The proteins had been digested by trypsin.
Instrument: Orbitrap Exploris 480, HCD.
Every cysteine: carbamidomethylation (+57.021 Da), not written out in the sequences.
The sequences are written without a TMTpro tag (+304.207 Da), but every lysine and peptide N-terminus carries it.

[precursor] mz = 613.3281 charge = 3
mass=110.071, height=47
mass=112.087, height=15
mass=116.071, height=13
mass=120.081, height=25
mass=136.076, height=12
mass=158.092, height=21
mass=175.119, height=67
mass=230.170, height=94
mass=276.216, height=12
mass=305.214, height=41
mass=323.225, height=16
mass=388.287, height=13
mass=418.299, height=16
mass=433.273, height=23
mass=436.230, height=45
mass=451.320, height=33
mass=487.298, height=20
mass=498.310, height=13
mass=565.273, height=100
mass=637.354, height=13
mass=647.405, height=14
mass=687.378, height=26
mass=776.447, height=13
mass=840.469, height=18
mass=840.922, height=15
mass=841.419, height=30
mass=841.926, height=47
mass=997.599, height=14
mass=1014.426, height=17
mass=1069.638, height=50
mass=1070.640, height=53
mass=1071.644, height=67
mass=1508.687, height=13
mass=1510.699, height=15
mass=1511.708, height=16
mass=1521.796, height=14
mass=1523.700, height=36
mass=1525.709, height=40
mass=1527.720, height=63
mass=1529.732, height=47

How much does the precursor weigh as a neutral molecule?
1836.962 Da; that is (m/z − 1.00728) times 3.

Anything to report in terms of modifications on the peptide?
No modification to report.

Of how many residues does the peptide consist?
Residue count: 11.

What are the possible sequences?
SKGNYDEGFGR
Posterior probability: 0.99
Could also be: n/a

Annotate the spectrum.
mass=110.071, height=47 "none"
mass=112.087, height=15 "imm. R-NH3"
mass=116.071, height=13 "none"
mass=120.081, height=25 "imm. F"
mass=136.076, height=12 "imm. Y"
mass=158.092, height=21 "y1-NH3"
mass=175.119, height=67 "y1"
mass=230.170, height=94 "none"
mass=276.216, height=12 "none"
mass=305.214, height=41 "tag ion"
mass=323.225, height=16 "none"
mass=388.287, height=13 "none"
mass=418.299, height=16 "none"
mass=433.273, height=23 "none"
mass=436.230, height=45 "y4"
mass=451.320, height=33 "none"
mass=487.298, height=20 "none"
mass=498.310, height=13 "b4^2"
mass=565.273, height=100 "y5"
mass=637.354, height=13 "b6^2"
mass=647.405, height=14 "none"
mass=687.378, height=26 "none"
mass=776.447, height=13 "none"
mass=840.469, height=18 "none"
mass=840.922, height=15 "none"
mass=841.419, height=30 "none"
mass=841.926, height=47 "none"
mass=997.599, height=14 "none"
mass=1014.426, height=17 "y9"
mass=1069.638, height=50 "none"
mass=1070.640, height=53 "none"
mass=1071.644, height=67 "none"
mass=1508.687, height=13 "none"
mass=1510.699, height=15 "none"
mass=1511.708, height=16 "none"
mass=1521.796, height=14 "none"
mass=1523.700, height=36 "none"
mass=1525.709, height=40 "none"
mass=1527.720, height=63 "none"
mass=1529.732, height=47 "none"

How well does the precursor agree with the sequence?
Compared with the calculated m/z (613.3278), the error amounts to +0.5 ppm.

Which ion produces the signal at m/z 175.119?
The m/z 175.119 peak is y1, meaning the last residue (R), charge 1+.